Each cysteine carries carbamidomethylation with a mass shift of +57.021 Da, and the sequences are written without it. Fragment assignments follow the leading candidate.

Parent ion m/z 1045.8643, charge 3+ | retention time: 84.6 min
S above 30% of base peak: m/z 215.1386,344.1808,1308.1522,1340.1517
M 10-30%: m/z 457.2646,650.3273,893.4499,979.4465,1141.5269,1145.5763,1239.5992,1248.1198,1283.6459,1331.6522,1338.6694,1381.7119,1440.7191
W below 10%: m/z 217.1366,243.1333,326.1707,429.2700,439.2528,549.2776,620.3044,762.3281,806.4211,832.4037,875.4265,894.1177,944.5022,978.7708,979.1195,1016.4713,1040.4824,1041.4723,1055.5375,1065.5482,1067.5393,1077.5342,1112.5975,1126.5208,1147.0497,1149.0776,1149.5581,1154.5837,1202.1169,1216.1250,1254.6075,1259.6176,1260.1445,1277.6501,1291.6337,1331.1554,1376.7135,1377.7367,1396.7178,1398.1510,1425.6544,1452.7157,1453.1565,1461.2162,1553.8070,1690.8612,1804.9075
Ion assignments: [(549.2776, "y4"), (650.3273, "y5"), (806.4211, "y7"), (893.4499, "y8"), (1040.4824, "y9"), (1141.5269, "y10"), (1254.6075, "y11"), (1440.7191, "y13"), (1553.8070, "y14"), (1690.8612, "y15"), (1804.9075, "y16"), (1067.5393, "y19++"), (1149.0776, "y20++"), (1248.1198, "y22++"), (1291.6337, "y23++"), (1340.1517, "y24++"), (1396.7178, "y25++"), (1461.2162, "y26++"), (215.1386, "b2"), (344.1808, "b3"), (457.2646, "b4"), (1331.6522, "b12"), (875.4265, "y8-H2O"), (1077.5342, "y10-CH4SO"), (1277.6501, "y12-CH4SO"), (1376.7135, "y13-CH4SO"), (1239.5992, "y22-NH3++"), (1308.1522, "y24-CH4SO++"), (1331.1554, "y24-H2O++"), (1452.7157, "y26-NH3++"), (326.1707, "b3-H2O"), (439.2528, "b4-H2O"), (429.2700, "a4"), (243.1333, "LE internal")]
Potential peptides:
* TLELPSPTYTDLNHLVSLTM(ox)SGVTTCLR [very strong, 99%]
Mods: oxidation on M20
Chemical formula: C135H223N35O46S2
Theoretical neutral mass: 3134.5628 Da
Intensity explained: 75%
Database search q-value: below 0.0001
Measured neutral mass: 3134.571 Da

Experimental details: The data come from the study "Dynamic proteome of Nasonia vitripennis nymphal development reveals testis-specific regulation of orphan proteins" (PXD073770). Sample origin: Nasonia vitripennis. The protease used was trypsin. The instrument in this experiment was Q Exactive HF.